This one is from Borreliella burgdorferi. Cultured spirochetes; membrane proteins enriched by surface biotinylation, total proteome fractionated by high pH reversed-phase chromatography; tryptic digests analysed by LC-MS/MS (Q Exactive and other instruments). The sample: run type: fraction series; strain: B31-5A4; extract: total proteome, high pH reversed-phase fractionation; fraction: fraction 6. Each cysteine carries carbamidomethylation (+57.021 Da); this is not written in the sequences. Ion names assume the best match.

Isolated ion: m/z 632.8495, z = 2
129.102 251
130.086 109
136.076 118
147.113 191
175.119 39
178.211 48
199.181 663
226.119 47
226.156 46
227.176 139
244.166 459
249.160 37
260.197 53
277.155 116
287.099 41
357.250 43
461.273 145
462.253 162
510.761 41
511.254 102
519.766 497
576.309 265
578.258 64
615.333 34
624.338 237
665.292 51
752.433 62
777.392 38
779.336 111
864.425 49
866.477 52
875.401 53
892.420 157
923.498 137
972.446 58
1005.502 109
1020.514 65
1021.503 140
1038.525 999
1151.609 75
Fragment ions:
147.113 → y1
260.197 → y2
461.273 → y4
624.338 → y5
752.433 → y6
866.477 → y7
923.498 → y8
462.253 → y8^2+
1038.525 → y9
519.766 → y9^2+
1151.609 → y10
576.309 → y10^2+
227.176 → b2
1005.502 → b9
129.102 → y1-H2O
130.086 → y1-NH3
1020.514 → y9-H2O
1021.503 → y9-NH3
510.761 → y9-H2O^2+
511.254 → y9-NH3^2+
199.181 → a2
287.099 → internal N[Deamidated]GN
136.076 → imm(Y)
Possible identities:
  LLN[Deamidated]GNKYSNIK	0.99
Modifications: deamidation on N3 | Precursor mass error: +1.7 ppm | Intensity explained: 76% | Bond coverage: 9 of 10